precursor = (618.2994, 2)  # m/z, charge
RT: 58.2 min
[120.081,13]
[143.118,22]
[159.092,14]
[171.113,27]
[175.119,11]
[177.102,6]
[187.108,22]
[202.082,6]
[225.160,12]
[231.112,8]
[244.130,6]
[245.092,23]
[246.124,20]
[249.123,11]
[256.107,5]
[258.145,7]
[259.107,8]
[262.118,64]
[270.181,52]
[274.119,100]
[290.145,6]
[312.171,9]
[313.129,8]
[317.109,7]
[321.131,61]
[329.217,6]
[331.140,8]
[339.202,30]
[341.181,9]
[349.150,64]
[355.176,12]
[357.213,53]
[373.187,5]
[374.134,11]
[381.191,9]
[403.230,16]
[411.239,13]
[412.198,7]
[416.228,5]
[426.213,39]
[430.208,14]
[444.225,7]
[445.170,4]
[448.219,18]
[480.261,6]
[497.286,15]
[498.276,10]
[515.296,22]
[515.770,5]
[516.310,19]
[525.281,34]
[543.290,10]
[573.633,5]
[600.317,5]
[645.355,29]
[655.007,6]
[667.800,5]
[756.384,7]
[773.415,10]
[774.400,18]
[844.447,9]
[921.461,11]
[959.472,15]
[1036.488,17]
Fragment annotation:
mz,ion
175.119,y1
290.145,y2
403.230,y3
516.310,y4
645.355,y5
773.415,y6
844.447,y7
959.472,y8
756.384,y6-NH3
259.107,b2-H2O
374.134,b3-H2O
445.170,b4-H2O
249.123,a2
120.081,Imm-F
Sequence: EFDAQEIIDR 99%
Mods: none
Calculated monoisotopic mass: 1234.5830 Da
Error: +1.0 ppm
Order taken from the database: E1-F2

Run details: The proteins underwent trypsin digestion. Which instrument and fragmentation? LTQ Orbitrap and HCD.